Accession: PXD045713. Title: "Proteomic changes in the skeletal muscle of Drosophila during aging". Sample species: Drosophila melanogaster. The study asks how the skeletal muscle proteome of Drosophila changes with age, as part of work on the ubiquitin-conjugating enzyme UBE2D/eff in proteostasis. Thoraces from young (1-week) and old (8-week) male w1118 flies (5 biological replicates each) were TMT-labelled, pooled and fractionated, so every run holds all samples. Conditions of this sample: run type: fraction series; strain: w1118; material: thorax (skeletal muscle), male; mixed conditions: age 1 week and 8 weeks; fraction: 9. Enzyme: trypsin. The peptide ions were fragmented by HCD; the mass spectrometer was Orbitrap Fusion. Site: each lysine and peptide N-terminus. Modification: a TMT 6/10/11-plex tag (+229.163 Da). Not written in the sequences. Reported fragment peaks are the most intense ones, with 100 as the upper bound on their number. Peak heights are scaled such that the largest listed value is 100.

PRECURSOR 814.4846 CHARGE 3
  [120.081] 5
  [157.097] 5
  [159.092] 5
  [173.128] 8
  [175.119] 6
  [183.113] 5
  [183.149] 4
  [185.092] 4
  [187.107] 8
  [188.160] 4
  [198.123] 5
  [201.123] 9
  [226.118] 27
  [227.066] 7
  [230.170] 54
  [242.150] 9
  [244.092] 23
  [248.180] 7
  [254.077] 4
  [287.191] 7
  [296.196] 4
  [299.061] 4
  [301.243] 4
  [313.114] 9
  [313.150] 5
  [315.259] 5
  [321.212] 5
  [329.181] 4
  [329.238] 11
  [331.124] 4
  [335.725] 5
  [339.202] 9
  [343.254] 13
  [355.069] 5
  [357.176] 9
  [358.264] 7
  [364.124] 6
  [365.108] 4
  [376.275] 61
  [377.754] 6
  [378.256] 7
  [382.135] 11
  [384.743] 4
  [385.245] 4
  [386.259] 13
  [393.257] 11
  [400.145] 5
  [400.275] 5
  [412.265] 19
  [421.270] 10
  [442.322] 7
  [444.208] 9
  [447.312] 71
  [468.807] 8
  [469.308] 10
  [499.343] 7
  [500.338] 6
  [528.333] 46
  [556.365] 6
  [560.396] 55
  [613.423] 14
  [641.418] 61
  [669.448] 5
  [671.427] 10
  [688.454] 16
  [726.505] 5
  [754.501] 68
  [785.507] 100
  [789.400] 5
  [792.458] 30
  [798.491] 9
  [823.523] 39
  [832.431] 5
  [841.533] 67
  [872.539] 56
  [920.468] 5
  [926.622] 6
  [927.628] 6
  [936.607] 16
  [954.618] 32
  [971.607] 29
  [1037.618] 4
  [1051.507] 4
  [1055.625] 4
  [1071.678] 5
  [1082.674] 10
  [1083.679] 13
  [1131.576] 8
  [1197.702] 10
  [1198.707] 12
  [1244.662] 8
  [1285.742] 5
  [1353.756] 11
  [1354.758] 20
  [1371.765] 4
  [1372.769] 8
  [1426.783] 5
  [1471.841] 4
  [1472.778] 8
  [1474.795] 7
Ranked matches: {"IGQILSIQDSSVVSPQLAK": "99%"}
Modifications: only the fixed ones
Monoisotopic mass: 2440.4307 Da
Matched intensity: 75%
Bond coverage: 17 of 18
Measured neutral mass: 2440.432 Da
Assignments: 376.28 is y(1) +K, 447.31 is y(2) +A, 560.40 is y(3) +L, 688.45 is y(4) +Q, 785.51 is y(5) +P, 393.26 is y(5)^2+, 872.54 is y(6) +S, 971.61 is y(7) +V, 343.25 is b(1) +I, 400.28 is b(2) +G, 528.33 is b(3) +Q, 641.42 is b(4) +I, 754.50 is b(5) +L, 841.53 is b(6) +S, 954.62 is b(7) +I, 1082.67 is b(8) +Q, 1197.70 is b(9) +D, 1371.77 is b(11) +SS, 358.26 is y(1)-H2O, 671.43 is y(4)-NH3, 384.74 is y(5)-NH3^2+, 823.52 is b(6)-H2O, 936.61 is b(7)-H2O, 1353.76 is b(11)-H2O, 315.26 is a(1), 500.34 is a(3), 613.42 is a(4), 726.51 is a(5), 926.62 is a(7), 157.10 is internal SP-CO, 173.13 is internal LS-CO, 183.11 is internal LS-H2O, 185.09 is internal SP, 187.11 is internal SV, 198.12 is internal PQ-CO, 201.12 is internal LS, 226.12 is internal PQ, 242.15 is internal QI, 244.09 is internal QD, 313.11 is internal QDS-H2O, 313.15 is internal SPQ, 329.18 is internal SIQ, 331.12 is internal QDS, 339.20 is internal PQL, 357.18 is internal IQD, 444.21 is internal SIQD, 230.17 is intact tag, 927.63 is a(7) iso1, 1083.68 is b(8) iso1, 1198.71 is b(9) iso1